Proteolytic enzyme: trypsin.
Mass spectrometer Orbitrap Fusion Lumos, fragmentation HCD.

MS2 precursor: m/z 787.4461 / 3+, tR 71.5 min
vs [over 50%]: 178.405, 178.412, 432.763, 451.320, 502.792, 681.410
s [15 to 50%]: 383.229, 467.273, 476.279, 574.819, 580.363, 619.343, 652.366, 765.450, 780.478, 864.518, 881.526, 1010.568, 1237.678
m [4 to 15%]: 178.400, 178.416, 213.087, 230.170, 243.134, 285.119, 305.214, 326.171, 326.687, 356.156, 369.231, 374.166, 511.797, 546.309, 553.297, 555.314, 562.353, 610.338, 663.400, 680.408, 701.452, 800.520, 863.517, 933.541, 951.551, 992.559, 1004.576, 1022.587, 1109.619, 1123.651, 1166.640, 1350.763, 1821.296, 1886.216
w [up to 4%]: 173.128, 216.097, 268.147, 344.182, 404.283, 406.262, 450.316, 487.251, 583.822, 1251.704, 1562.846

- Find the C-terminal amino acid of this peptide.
  Lysine, K.

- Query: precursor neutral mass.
  2359.316 Da [(m/z − 1.00728) × 3].

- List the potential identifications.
  [TMTpro]-TM[Oxidation]VIVSASGAIETVTEK[TMTpro] 99%

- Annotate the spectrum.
  y3 681.410, y1 451.320, b4 765.450, b5 864.518, b3 652.366, y2 580.363, b10 1237.678, y6 1010.568, y5 881.526, y4 780.478, b6 951.551, b7 1022.587, b2 553.297, b9 1166.640, IET-H2O internal 326.171, b8 1109.619, y6-H2O 992.559, b7-H2O 1004.576, b11 1350.763, y5-H2O 863.517, tag ion 305.214, IE internal 243.134, b4-CH4SO 701.452, b5-CH4SO 800.520, y7 1123.651, y3-H2O 663.400, y2-H2O 562.353, b6-H2O 933.541, b1 406.262, y9 1251.704, ASG internal 216.097, b13-H2O 1562.846, IET internal 344.182